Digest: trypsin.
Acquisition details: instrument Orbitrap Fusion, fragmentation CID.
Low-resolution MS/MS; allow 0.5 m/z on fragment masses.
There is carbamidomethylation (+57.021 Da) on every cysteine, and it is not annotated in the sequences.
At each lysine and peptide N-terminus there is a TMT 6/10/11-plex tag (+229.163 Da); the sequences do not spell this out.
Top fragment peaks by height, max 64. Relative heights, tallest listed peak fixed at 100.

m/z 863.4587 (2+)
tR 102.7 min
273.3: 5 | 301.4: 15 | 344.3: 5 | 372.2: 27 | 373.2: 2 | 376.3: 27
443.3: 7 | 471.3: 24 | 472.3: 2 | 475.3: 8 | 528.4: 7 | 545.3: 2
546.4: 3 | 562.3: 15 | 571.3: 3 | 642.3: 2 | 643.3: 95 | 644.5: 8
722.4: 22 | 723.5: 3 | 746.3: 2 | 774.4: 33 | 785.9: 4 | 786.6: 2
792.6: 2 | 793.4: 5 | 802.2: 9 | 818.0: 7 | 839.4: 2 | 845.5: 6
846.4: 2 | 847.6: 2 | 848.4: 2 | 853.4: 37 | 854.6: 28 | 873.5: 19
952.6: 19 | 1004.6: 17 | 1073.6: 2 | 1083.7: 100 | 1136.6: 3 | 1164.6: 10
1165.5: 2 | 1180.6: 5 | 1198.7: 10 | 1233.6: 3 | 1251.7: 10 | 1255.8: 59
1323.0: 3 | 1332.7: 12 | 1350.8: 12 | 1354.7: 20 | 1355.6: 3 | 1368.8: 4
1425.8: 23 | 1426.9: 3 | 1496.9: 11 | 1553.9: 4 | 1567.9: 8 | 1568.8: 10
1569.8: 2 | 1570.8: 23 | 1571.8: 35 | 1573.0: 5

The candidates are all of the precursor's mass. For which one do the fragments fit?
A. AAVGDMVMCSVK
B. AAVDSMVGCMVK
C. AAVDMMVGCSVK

Answer: A

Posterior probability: 0.99
Fragment assignments: y7 = 1083.7 | b5 = 643.3 | y9 = 1255.8 | y5 = 853.4 | b6 = 774.4 | b2 = 372.2 | y1 = 376.3 | b3 = 471.3 | y11 = 1425.8 | y4 = 722.4 | y10 = 1354.7 | b7 = 873.5 | y6 = 952.6 | b8 = 1004.6 | b1 = 301.4 | y3 = 562.3 | b11 = 1350.8 | b11-H2O = 1332.7 | b9 = 1164.6 | b10 = 1251.7 | y8 = 1198.7 | y2 = 475.3 | b5 M+1 = 644.5 | a3 = 443.3 | b4 = 528.4 | a7 = 845.5 | a2 = 344.3 | a1 = 273.3 | y8-H2O = 1180.6 | y10 M+1 = 1355.6 | b10-H2O = 1233.6 | y4 M+1 = 723.5 | a9 = 1136.6 | y11 M+1 = 1426.9 | b2 M+1 = 373.2 | b9 M+1 = 1165.5 | b3 M+1 = 472.3